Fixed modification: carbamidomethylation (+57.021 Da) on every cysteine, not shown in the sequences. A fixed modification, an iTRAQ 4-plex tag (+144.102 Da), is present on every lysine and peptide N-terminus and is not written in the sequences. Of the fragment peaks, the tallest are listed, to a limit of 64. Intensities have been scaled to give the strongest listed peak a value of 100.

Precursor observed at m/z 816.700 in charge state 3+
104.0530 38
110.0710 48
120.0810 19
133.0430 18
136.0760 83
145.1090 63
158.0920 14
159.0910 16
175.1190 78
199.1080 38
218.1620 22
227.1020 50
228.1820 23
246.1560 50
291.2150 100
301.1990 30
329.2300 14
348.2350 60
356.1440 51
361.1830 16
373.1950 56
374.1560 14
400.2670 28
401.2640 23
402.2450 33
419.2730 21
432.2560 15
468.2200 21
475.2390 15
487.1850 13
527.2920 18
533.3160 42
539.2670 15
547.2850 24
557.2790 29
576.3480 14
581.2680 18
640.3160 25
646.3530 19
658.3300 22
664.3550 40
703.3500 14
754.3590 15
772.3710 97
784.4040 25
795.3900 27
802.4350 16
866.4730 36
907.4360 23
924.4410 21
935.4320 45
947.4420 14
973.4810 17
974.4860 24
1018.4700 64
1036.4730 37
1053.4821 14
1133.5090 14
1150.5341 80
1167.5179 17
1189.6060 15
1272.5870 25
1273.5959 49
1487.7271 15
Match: NNPSTNYTMMPEEMMNQK - 99%
Modifications: only the fixed ones; Theoretical neutral mass: 2447.0833 Da; Intensity explained: 59%; Organism: Mus musculus; Neutral mass: 2447.078 Da
Fragment ions:
m/z 104.0530: imm M
m/z 136.0760: imm Y
m/z 145.1090: tag ion
m/z 199.1080: int PE-28
m/z 227.1020: int PE
m/z 291.2150: y1
m/z 356.1440: int PEE
m/z 373.1950: b2
m/z 401.2640: y2-18
m/z 402.2450: y2-17
m/z 419.2730: y2
m/z 487.1850: int MPEE
m/z 533.3160: y3
m/z 539.2670: b4-18
m/z 557.2790: b4
m/z 640.3160: b5-18
m/z 658.3300: b5
m/z 664.3550: y4
m/z 754.3590: b6-18
m/z 772.3710: b6
m/z 795.3900: y5
m/z 907.4360: a7
m/z 924.4410: y6
m/z 935.4320: b7
m/z 1018.4700: b8-18
m/z 1036.4730: b8
m/z 1053.4821: y7
m/z 1133.5090: y8-17
m/z 1150.5341: y8
m/z 1167.5179: b9

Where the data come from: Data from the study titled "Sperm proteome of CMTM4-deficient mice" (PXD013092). Sampled organism(s): Mus musculus. Pooled sperm proteins reduced with DTT, alkylated with iodoacetamide, trypsin digested overnight, iTRAQ labelled; analysed on a Q Exactive. Conditions of this sample: material: sperm; itraq mix: Cmtm4 knockout and wild type. The peptides result from digestion with trypsin. Run on Q Exactive.